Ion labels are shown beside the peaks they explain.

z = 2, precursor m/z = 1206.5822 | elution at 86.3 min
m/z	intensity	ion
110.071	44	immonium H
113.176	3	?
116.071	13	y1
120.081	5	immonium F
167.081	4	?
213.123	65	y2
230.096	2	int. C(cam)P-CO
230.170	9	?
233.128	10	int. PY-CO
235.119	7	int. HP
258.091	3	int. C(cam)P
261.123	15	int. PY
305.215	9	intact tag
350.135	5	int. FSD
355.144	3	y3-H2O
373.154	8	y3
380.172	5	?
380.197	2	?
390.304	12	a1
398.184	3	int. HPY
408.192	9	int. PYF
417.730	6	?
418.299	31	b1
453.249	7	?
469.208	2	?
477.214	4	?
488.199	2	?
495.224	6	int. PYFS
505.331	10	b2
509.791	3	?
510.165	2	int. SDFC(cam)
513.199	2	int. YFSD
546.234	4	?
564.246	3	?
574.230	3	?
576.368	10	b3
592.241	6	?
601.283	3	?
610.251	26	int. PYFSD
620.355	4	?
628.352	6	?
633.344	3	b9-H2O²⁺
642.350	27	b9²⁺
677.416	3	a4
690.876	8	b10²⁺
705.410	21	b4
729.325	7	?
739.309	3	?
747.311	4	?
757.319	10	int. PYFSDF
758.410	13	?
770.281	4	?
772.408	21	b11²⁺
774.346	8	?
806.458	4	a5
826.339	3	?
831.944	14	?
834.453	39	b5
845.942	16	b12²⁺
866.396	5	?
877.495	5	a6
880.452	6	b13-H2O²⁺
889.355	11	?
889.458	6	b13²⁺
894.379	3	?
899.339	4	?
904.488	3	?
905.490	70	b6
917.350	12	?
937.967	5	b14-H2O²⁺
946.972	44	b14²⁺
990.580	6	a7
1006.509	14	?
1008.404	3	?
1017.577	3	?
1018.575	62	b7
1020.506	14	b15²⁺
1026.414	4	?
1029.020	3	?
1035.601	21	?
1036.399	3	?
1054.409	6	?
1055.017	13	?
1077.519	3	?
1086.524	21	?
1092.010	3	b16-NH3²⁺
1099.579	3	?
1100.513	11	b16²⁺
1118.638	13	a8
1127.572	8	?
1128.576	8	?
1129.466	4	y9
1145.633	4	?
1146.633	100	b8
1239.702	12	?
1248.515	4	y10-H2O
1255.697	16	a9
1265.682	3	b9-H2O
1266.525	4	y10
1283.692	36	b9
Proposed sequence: (tmtpro)-ISAEEALQHPYFSDFC(cam)PP (confidence 99%)
Modifications: a TMTpro tag on the N-terminus and carbamidomethylation on C16
Molecular formula: C104[13C]7H159N23[15N]2O33S
Intensity explained: 74%
Species: Mus musculus
Neutral mass: 2411.150 Da
Residues whose order the peaks leave open: none

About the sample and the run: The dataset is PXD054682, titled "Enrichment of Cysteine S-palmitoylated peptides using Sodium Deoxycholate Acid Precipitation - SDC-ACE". Organisms in this study: Acyrthosiphon pisum and Mus musculus. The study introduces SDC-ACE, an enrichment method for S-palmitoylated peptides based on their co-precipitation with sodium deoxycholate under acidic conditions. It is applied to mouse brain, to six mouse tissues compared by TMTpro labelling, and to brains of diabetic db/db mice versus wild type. Carbonate membrane enrichment, NEM blocking of free cysteines, Lys-C/trypsin digestion, TMTpro labelling, SDC acid precipitation, DTT de-palmitoylation and iodoacetamide alkylation, high-pH RP fractionation into 20 fractions; nanoLC C18, Orbitrap Exploris 480, HCD. Conditions of this sample: material: tissue membrane protein fraction (pooled TMT mix of six tissues); tmt channels: kidney, heart, brain, liver, brown adipose tissue, white adipose tissue (2 replicates each), tissue mixture; extract: SDC-ACE enriched de-palmitoylated peptides; method: TMTpro labelling, high pH RP fractionation, Orbitrap Exploris 480, HCD; fraction: high pH fraction 04. Proteolysis was carried out with trypsin. The technique used to fragment the peptides was HCD.